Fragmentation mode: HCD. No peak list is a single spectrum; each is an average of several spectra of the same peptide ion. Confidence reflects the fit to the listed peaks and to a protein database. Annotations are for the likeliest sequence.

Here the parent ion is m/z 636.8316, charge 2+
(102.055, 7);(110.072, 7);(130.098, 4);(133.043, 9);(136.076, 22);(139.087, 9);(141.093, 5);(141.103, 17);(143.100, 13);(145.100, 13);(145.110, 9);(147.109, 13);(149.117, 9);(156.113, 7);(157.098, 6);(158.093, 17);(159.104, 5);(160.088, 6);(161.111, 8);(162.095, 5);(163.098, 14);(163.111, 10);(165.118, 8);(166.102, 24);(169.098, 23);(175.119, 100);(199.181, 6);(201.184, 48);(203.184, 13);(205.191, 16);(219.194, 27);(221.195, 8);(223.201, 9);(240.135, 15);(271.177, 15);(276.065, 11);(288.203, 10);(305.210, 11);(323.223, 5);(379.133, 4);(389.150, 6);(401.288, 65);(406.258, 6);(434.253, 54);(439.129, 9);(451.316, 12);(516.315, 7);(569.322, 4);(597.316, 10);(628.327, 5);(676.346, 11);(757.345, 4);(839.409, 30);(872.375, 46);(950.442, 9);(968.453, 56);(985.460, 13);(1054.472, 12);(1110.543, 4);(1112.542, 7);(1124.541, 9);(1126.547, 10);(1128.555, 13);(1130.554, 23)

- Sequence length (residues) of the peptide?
  It contains 7 residues.

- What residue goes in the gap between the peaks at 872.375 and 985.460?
  Observed difference: 113.085. Matching residue: leucine or isoleucine (L/I). Residue mass: 113.084.

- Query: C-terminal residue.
  Residue: arginine (R).

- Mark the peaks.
  175.119 is y1; 288.203 is y2; 401.288 is y3; 516.315 is y4; 676.346 is y5; 839.409 is y6; 434.253 is b1; 597.316 is b2; 757.345 is b3; 872.375 is b4; 985.460 is b5; 158.093 is y1-NH3; 271.177 is y2-NH3; 406.258 is a1; 569.322 is a2; 276.065 is int(C[Carbamidomethyl]D); 389.150 is int(C[Carbamidomethyl]DL); 439.129 is int(YC[Carbamidomethyl]D); 102.055 is immonium E; 133.043 is immonium C(cam); 136.076 is immonium Y; 305.210 is cleaved tag

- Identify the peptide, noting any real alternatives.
  [iTRAQ8plex]-EYC[Carbamidomethyl]DLLR, probability 99%